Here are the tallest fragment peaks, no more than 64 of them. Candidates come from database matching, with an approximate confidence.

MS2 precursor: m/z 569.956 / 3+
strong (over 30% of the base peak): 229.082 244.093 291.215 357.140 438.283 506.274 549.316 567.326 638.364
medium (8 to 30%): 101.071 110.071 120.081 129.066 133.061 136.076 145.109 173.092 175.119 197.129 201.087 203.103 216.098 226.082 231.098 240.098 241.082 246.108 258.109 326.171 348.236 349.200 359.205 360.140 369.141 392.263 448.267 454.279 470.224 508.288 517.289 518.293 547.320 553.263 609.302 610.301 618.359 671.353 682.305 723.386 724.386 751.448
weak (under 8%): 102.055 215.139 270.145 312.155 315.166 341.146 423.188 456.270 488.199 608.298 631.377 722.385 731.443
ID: [+42.0106]-ADQLTEEQIAEFK[+144.1021] (prob. 99%)
Modifications: acetylation on the N-terminus and an iTRAQ 4-plex tag on K13
Elemental formula: C72[13C]3H118N17[15N]O27
Monoisotopic mass: 1706.8485 Da
Fragment matches: 438.283 -> y2 | 638.364 -> y4 | 291.215 -> y1 | 244.093 -> int(DQ) | 567.326 -> y3 | 357.140 -> b3 | 229.082 -> b2 | 549.316 -> y3-H2O | 751.448 -> y5 | 231.098 -> int(TE) | 470.224 -> b4 | 120.081 -> F immonium | 145.109 -> tag ion | 216.098 -> int(DQ-CO) | 553.263 -> b5-H2O | 101.071 -> Q immonium | 240.098 -> int(EQ-H2O) | 197.129 -> int(LT-H2O) | 258.109 -> int(EQ) | 360.140 -> int(TEE) | 201.087 -> a2 | 203.103 -> int(TE-CO) | 682.305 -> b6-H2O | 488.199 -> int(TEEQ) | 102.055 -> E immonium | 215.139 -> int(LT)

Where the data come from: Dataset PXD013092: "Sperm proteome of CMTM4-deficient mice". Sample from Mus musculus. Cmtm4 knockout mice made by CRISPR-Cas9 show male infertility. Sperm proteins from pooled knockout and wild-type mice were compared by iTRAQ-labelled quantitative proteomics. Recorded for this sample: material: sperm; itraq mix: Cmtm4 knockout and wild type. Digestion: trypsin. Spectra were acquired on Q Exactive.